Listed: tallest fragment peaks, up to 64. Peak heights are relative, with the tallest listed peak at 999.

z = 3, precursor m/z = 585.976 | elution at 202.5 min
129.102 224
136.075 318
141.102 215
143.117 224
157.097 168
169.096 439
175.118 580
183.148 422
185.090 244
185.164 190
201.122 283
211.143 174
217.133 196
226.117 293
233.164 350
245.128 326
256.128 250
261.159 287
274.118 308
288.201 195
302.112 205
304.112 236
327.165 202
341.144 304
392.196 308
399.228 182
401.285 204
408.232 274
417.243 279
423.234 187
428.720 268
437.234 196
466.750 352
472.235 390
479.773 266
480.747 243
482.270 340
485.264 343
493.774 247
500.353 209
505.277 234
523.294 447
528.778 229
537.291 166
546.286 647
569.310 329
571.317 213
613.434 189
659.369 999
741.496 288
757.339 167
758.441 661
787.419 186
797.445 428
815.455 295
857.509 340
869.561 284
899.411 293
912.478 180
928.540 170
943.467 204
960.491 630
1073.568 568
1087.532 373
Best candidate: TSDLPQDAAVVLELER (high, 99%)
Modified residues: none
Chemical formula: C75H126N20O28
Monoisotopic mass: 1754.9050 Da
Share of listed intensity explained: 24%
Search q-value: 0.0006
Cleavage: one end was not made by the enzyme
Fragment annotation: y1 = 175.118, y3 = 417.243, y4 = 546.286, y5 = 659.369, y6 = 758.441, y7 = 857.509, y8 = 928.540, b3 = 304.112, b7 = 757.339, b9 = 899.411, int. PQD = 341.144

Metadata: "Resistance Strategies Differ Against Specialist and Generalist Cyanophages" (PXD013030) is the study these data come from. Sample details: organism: Synechococcus; treatment: cyanophage infection. enzyme=trypsin. Instrument: Q Exactive (fragmentation by HCD).